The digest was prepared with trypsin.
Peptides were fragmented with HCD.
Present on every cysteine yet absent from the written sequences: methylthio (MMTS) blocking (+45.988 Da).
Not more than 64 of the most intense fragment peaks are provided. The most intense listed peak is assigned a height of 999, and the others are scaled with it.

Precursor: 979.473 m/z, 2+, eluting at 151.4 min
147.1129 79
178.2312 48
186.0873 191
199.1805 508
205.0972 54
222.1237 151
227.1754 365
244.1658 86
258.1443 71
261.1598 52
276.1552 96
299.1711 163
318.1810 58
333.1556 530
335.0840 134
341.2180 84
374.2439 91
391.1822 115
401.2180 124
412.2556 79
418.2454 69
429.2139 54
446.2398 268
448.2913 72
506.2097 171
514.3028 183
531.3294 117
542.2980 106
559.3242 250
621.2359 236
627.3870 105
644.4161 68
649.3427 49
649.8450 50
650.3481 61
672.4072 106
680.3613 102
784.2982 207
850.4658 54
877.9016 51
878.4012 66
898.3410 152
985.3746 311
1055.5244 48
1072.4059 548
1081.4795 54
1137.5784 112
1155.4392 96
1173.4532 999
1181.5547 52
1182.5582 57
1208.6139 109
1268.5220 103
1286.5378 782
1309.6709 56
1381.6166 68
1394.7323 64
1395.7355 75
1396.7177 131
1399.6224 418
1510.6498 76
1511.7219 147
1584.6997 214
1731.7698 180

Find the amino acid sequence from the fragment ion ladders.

The precursor ion at m/z 979.473 carries charge 2+, so its neutral mass is 1956.931 Da.

y series, C-terminal end first, starting from the mass of water plus a proton (19.018):
y1 147.1129: +128.0951 = K
y2 276.1552: +129.0423 = E
y3 391.1822: +115.0270 = D
y4 506.2097: +115.0275 = D
y5 621.2359: +115.0262 = D
y6 784.2982: +163.0623 = Y
y7 898.3410: +114.0428 = N
y8 985.3746: +87.0336 = S
y9 1072.4059: +87.0313 = S
y10 1173.4532: +101.0473 = T
y11 1286.5378: +113.0846 = L/I
y12 1399.6224: +113.0846 = L/I
y14 1584.6997: +185.0773 = possibly A + N, or G + Q (order not shown)
y15 1731.7698: +147.0701 = F
Last y ion to MH+: 226.17 = a mass that would fit L/I + L/I

b ladder, read from the N-terminal end, beginning with a proton (1.007):
b2 227.1754: +226.1681 = a mass that would fit L/I + L/I
b3 374.2439: +147.0685 = F
b5 559.3242: +185.0803 = possibly A + N, or G + Q (order not shown)
b6 672.4072: +113.0830 = L/I

That gives [gap 226.1681]F[gap 185.0803]LLTSSNYDDDEK; these steps do not settle the rest. Read L as L or I.

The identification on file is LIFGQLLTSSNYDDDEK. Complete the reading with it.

226.1681 = LI (calculated 226.168)
185.0803 = GQ (calculated 185.080)
Its calculated mass is 1956.932 Da, and the precursor gives 1956.931.

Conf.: 0.99
Matched peaks: 147.1129: y1 | 186.0873: internal GQ | 199.1805: a2 | 205.0972: internal FG | 227.1754: b2 | 258.1443: y2-H2O | 261.1598: internal IF | 276.1552: y2 | 299.1711: internal GQL | 318.1810: internal IFG | 333.1556: internal FGQ | 374.2439: b3 | 391.1822: y3 | 412.2556: internal GQLL | 446.2398: internal IFGQ | 506.2097: y4 | 531.3294: a5 | 542.2980: b5-NH3 | 559.3242: b5 | 621.2359: y5 | 644.4161: a6 | 672.4072: b6 | 784.2982: y6 | 898.3410: y7 | 985.3746: y8 | 1072.4059: y9 | 1155.4392: y10-H2O | 1173.4532: y10 | 1268.5220: y11-H2O | 1286.5378: y11 | 1381.6166: y12-H2O | 1399.6224: y12 | 1510.6498: y13-NH3 | 1584.6997: y14 | 1731.7698: y15